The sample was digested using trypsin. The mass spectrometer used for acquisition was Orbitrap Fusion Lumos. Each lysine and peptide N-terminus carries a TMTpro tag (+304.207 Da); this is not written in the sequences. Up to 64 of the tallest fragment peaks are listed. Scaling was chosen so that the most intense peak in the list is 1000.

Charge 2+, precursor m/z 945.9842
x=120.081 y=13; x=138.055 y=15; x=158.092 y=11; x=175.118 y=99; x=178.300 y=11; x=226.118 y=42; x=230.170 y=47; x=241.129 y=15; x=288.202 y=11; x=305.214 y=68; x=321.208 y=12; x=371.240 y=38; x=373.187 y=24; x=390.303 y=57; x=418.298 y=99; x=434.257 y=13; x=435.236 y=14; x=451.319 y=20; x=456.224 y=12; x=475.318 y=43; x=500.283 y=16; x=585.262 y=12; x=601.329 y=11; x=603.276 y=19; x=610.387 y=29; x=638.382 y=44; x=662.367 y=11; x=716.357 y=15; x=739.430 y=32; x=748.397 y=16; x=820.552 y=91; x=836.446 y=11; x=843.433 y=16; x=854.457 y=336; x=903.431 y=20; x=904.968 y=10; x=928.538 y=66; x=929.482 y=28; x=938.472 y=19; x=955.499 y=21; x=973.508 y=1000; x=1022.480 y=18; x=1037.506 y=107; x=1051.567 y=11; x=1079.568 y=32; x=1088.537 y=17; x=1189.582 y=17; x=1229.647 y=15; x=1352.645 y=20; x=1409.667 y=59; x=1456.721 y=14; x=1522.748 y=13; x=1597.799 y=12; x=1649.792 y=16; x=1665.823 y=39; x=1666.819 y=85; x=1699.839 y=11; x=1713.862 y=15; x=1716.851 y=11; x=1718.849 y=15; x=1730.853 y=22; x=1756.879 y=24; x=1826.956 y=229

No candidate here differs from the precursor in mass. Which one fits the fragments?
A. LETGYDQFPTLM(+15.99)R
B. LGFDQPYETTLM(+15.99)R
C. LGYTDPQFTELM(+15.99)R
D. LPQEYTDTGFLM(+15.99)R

The answer is C. The b and y ions that match come to 5 for A, 6 for B, 11 for C and 5 for D.

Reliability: 99%
Assignments:
973.51,y8-CH4SO
854.46,b5
1037.51,y8
175.12,y1
418.30,b1
305.21,whole tag
1409.67,y12-CH4SO
390.30,a1
638.38,b3
475.32,b2
371.24,y3-CH4SO
1079.57,b7
739.43,b4
610.39,a3
373.19,internal PQF
1352.65,y11-CH4SO
603.28,internal PQFTE
1088.54,y9-CH4SO
1189.58,y10-CH4SO
500.28,y4-CH4SO
748.40,y6-CH4SO
716.36,internal PQFTEL
1456.72,b10
435.24,y3
120.08,imm(F)
601.33,y5-CH4SO
158.09,y1-NH3
1051.57,a7
836.45,b5-H2O
1716.85,b12